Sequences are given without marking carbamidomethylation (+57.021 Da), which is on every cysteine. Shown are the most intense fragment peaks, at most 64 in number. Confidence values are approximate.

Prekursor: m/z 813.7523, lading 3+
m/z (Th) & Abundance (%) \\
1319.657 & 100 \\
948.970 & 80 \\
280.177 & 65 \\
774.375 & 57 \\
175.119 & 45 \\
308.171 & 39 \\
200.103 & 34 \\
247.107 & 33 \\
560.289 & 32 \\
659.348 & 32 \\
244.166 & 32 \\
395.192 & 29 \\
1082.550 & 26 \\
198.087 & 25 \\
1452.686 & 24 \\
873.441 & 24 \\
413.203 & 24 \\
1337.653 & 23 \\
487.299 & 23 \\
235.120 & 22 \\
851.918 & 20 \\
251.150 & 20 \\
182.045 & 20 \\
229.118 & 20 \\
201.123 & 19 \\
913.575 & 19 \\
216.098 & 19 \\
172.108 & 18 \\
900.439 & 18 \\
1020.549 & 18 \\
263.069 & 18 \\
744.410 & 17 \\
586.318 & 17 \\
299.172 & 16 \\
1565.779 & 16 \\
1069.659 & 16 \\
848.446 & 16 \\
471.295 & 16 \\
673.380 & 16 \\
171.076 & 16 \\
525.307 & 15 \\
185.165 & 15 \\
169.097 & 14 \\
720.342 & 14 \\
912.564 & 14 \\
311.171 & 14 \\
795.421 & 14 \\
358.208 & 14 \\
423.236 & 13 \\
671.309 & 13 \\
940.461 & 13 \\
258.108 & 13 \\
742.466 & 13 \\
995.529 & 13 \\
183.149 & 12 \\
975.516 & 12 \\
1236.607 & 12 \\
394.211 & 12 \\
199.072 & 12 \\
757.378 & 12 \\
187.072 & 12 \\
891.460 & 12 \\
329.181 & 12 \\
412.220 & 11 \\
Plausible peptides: {"QSITLPPHLDTGSSNFALHTFR": "firm, 99%"}
Theoretical neutral mass: 2438.2343 Da | Intensity explained: 49% | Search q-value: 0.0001 | Protein match: Membrane protein insertase YidC (yidC, P65625) | Protein positions: 198-219 | Species: Escherichia coli
Fragment matches: y1 at 175.12, b2-H2O at 198.09, b2-NH3 at 199.07, int SI at 201.12, b2 at 216.10, int LD at 229.12, int PH at 235.12, int HL at 251.15, b3-H2O at 311.17, b3 at 329.18, b4-H2O at 412.22, b4-NH3 at 413.20, y3 at 423.24, b5-H2O at 525.31, y4 at 560.29, y5 at 673.38, y6 at 744.41, y14-H2O(2+) at 774.38, y15(2+) at 851.92, y16(2+) at 900.44, y17-NH3(2+) at 940.46, y17(2+) at 948.97, y11 at 1236.61, y12-H2O at 1319.66, y12 at 1337.65, y13 at 1452.69, y14 at 1565.78

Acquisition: The biological source of the sample is Escherichia coli. Proteins were subjected to digestion with trypsin. Fragment spectra were generated by HCD and measured on Q Exactive.